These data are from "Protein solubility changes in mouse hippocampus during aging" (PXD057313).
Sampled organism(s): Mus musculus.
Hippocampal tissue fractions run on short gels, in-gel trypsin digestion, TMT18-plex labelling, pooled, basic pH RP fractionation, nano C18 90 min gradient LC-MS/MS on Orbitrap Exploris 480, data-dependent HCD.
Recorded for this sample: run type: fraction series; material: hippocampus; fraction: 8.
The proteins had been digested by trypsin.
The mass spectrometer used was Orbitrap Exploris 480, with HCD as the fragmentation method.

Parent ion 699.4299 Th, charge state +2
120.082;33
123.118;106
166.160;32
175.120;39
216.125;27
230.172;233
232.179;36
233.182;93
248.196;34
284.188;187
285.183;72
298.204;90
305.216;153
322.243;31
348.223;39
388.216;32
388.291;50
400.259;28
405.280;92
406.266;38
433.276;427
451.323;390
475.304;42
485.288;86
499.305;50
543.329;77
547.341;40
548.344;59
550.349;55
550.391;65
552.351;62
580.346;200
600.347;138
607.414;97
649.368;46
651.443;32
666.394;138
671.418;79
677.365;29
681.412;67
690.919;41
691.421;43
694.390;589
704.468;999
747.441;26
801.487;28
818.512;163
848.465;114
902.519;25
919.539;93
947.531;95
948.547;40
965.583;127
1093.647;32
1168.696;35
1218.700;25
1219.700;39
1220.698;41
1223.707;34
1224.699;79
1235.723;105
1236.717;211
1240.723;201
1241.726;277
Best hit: (tmtpro)-QFNPGVK(tmtpro)
Reliability: 0.99
Elemental formula: C52[13C]14H106N12[15N]4O16
Mass error: +9.2 ppm
Share of listed intensity explained: 57%
Bonds covered: 6 of 6
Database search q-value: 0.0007
Order not shown by the fragments: none
Fragment assignments: 120.08 is imm(F), 305.22 is whole tag, 405.28 is a1+, 433.28 is b1+, 451.32 is y1+, 550.39 is y2+, 552.35 is a2+, 580.35 is b2+, 607.41 is y3+, 666.39 is a3+, 677.37 is b3-NH3+, 690.92 is parent-NH3++, 691.42 is parent-NH3++ isotope, 694.39 is b3+, 704.47 is y4+, 801.49 is y5-NH3+, 818.51 is y5+, 848.47 is b5+, 919.54 is a6+, 947.53 is b6+, 948.55 is y6-NH3+, 965.58 is y6+